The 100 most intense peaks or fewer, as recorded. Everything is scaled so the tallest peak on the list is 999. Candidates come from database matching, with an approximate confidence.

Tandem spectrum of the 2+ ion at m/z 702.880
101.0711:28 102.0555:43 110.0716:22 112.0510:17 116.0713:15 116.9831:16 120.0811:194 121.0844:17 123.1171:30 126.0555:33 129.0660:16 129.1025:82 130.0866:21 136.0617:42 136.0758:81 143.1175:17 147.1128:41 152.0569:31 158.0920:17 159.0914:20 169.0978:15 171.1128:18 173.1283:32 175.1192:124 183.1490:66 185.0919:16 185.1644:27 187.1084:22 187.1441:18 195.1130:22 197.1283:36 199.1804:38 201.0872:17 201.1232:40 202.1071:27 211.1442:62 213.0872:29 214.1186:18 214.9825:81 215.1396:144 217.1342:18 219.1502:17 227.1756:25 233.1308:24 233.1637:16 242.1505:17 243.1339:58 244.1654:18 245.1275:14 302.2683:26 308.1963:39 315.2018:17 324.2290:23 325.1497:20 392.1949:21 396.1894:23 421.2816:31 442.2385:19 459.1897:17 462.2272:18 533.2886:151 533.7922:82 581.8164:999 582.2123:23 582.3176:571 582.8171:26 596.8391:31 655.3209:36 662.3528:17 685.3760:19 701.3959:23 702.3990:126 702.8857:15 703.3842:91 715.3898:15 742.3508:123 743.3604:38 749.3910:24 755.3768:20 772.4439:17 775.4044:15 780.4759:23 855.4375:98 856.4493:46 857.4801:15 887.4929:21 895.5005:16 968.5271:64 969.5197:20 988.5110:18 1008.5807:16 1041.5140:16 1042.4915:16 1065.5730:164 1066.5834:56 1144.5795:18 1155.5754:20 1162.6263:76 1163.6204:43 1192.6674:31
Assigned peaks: 102.06 = a1, 120.08 = immonium F, 121.08 = immonium F iso1, 158.09 = y1-NH3, 173.13 = internal-LS-CO, 175.12 = y1, 183.15 = internal-IP-CO, 195.11 = internal-PP, 199.18 = internal-LL-CO, 201.12 = internal-LS, 211.14 = internal-IP, 215.14 = a2, 227.18 = internal-LL, 243.13 = b2, 308.20 = internal-IPP, 324.23 = internal-PLL, 421.28 = internal-IPPL, 533.29 = y9(2+), 533.79 = y9(2+) iso1, 581.82 = y10(2+), 582.32 = y10(2+) iso1, 582.82 = y10(2+) iso2, 655.32 = y5, 742.35 = y6, 743.36 = y6 iso1, 855.44 = y7, 968.53 = y8, 1065.57 = y9, 1066.58 = y9 iso1, 1162.63 = y10, 1163.62 = y10 iso1
Hits:
#1 EIPPLLSGFFER | 0.99
Molecular formula: C67H101N15O18
Theoretical neutral mass: 1403.7449 Da
Intensity explained: 66%
Cleavages seen: 7 of 11
Source protein: SH3 domain-containing protein (Esi_0611_0002, D7G521)
Protein positions: 190-201
Precursor neutral mass: 1403.745 Da
Residues the ladder does not order: E1-I2, G8-E11

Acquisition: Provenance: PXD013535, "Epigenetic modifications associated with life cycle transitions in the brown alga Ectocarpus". In terms of species, the sample is from Ectocarpus siliculosus. Experimental condition: strain: Ec32; material: histones from isolated nuclei; extract: acid-extracted histones, SDS-PAGE gel band, protease digest. The digest was prepared with trypsin. Mass spectrometer: Q Exactive HF-X. Fragmentation method: HCD.